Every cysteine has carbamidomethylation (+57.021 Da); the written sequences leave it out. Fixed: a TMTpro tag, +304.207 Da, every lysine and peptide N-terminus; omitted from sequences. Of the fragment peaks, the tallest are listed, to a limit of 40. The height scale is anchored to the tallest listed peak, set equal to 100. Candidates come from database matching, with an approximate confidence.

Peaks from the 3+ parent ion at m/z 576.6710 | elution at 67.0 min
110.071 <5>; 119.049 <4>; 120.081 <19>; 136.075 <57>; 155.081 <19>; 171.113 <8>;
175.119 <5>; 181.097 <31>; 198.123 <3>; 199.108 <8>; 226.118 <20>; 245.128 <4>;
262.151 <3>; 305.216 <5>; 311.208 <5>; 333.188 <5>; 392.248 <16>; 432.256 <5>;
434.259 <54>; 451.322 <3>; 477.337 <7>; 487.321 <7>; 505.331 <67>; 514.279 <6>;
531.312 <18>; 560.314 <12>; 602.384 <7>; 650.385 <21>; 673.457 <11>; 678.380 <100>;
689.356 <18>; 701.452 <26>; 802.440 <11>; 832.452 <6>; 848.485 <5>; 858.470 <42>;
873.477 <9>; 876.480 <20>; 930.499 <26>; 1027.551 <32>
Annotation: 175.119: y1 +R | 262.151: y2 +S | 333.188: y3 +A | 432.256: y4 +V | 560.314: y5 +Q | 689.356: y6 +E | 802.440: y7 +L | 873.477: y8 +A | 930.499: y9 +G | 1027.551: y10 +P | 514.279: y10(2+) | 392.248: b1 +S | 505.331: b2 +L | 602.384: b3 +P | 701.452: b4 +V | 487.321: b2-H2O | 477.337: a2 | 673.457: a4 | 226.118: int. PGA | 305.216: tag ion
Proposed sequence: SLPVPGALEQVASR, 99%
Error: +0.5 ppm
Share of listed intensity explained: 41%
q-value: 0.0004
Neutral mass: 1726.991 Da

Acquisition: The sample was taken from Homo sapiens. The sample: material: cells. Enzyme: trypsin. These are HCD spectra.